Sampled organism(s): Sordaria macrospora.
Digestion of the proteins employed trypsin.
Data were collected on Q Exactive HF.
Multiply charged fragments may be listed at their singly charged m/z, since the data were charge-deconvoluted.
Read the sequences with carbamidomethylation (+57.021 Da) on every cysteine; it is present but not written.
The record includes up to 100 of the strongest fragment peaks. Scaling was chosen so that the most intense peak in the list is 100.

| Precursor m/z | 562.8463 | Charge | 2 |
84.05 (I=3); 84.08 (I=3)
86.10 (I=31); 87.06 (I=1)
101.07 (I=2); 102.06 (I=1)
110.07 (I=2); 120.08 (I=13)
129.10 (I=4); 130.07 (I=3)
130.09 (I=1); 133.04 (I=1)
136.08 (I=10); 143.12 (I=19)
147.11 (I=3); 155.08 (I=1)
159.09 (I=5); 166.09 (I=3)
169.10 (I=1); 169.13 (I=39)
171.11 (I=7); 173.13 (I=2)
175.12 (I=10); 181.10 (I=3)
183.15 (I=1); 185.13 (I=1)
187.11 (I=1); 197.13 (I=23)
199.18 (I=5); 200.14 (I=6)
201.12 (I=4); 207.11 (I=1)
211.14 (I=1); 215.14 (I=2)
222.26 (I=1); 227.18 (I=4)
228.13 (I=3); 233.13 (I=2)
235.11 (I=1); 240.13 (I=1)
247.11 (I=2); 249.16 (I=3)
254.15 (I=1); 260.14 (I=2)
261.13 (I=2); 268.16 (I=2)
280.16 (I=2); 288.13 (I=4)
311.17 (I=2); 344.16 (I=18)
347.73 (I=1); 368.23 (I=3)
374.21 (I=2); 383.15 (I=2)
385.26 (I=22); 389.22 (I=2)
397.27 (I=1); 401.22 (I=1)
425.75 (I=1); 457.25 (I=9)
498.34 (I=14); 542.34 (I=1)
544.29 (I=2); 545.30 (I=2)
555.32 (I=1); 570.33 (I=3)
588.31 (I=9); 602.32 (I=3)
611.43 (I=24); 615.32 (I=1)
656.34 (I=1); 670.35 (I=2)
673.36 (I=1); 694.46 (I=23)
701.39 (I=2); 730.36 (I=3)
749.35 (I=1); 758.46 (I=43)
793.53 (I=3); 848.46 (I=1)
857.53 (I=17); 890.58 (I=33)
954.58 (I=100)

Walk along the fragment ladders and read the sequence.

Precursor record: m/z 562.8463 | charge 2+ | neutral mass 1123.678 Da.

Take water plus a proton (19.018) as the start and read the y series from the C-terminus:
y1 175.12: +156.10 = R
y3 385.26: +210.14 = a gap that could be L/I + P
y4 498.34: +113.08 = L/I
y5 611.43: +113.09 = L/I
y6 758.46: +147.03 = M(+15.99)
y7 857.53: +99.07 = V
y8 954.58: +97.05 = P
End of the y ladder to MH+: 170.11 = a gap that could be A + V, or G + L/I

b series read N-terminus first; origin at a proton (1.007):
b2 171.11: +170.10 = a gap that could be A + V, or G + L/I
b3 268.16: +97.05 = P

Combined: [gap 170.10]PVM[Oxidation]LL[gap 210.14]R. These steps give only the mass of each gap. I and L are not distinguished.

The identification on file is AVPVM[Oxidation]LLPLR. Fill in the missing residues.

170.10: AV, 170.106 by calculation
210.14: PL, 210.137 by calculation
The whole peptide comes to 1123.679 Da, against 1123.678 measured.

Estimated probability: 99%
Interpreted peaks: 954.58: y8 | 758.46: y6 | 169.13: internal VP-28 | 890.58: y8-64 | 86.10: immonium L/I | 611.43: y5 | 197.13: internal VP | 694.46: y6-64 | 385.26: y3 | 143.12: a2 | 344.16: internal PVM[Oxidation] | 857.53: y7 | 498.34: y4 | 175.12: y1 | 457.25: internal PVM[Oxidation]L | 171.11: b2 | 199.18: internal LL-28 | 227.18: internal LL | 793.53: y7-64 | 368.23: y3-17 | 570.33: internal PVM[Oxidation]LL | 374.21: internal M[Oxidation]LL | 247.11: internal VM[Oxidation] | 261.13: internal M[Oxidation]L | 233.13: internal M[Oxidation]L-28 | 268.16: b3 | 183.15: internal LP-28 | 211.14: internal LP